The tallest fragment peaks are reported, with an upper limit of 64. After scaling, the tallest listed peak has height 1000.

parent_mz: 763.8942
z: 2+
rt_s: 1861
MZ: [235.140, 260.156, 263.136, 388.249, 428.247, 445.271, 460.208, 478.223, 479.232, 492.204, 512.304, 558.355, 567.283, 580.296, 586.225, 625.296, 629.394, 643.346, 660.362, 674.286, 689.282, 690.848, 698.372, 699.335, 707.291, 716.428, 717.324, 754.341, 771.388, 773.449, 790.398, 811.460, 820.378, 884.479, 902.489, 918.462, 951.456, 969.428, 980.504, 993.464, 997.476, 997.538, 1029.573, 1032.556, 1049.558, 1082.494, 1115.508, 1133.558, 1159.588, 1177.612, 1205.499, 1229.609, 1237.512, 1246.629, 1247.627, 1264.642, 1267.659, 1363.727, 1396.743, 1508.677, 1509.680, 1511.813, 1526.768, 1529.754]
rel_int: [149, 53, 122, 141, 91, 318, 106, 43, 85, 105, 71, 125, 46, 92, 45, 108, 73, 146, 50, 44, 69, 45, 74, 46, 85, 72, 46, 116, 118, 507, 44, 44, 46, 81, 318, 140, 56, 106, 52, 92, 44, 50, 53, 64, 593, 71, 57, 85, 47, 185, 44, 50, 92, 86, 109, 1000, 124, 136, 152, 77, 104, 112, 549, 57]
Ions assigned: y2 +QL at 260.16, y3 +K at 388.25, y4 +G at 445.27, y5 +L at 558.36, y6 +A at 629.39, y7 +S at 716.43, y8 +G at 773.45, y9 +E at 902.49, y10 +F at 1049.56, y11 +Q at 1177.61, y12 +S at 1264.64, y13 +V at 1363.73, b2 +YV at 263.14, b4 +SQ at 478.22, b5 +F at 625.30, b6 +E at 754.34, b9 +GSA at 969.43, b10 +L at 1082.49, b12 +GK at 1267.66, y4-NH3 at 428.25, y9-H2O at 884.48, y10-NH3 at 1032.56, y11-H2O at 1159.59, y11-H2O++ at 580.30, y12-H2O at 1246.63, y12-NH3 at 1247.63, b4-H2O at 460.21, a2 at 235.14, precursor at 1526.77, internal-SQFE at 492.20
Top candidate: YVSQFEGSALGKQL, 0.99
PTMs: none; Chemical formula: C69H107N17O22; Calculated monoisotopic mass: 1525.7777 Da; Cleavages seen: 12 of 13; Taxon: Homo sapiens; Stretches of unproven order: Q13-L14

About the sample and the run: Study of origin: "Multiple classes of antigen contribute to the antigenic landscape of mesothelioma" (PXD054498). The sample material stems from Homo sapiens. Conditions of this sample: material: pleural effusion cells; clinical group: epithelioid malignant pleural mesothelioma; extract: HLA class I peptides (W6/32 immunoprecipitation). Digestion: none; peptides measured without protease treatment. The instrument was Bruker Daltonics timsTOF series.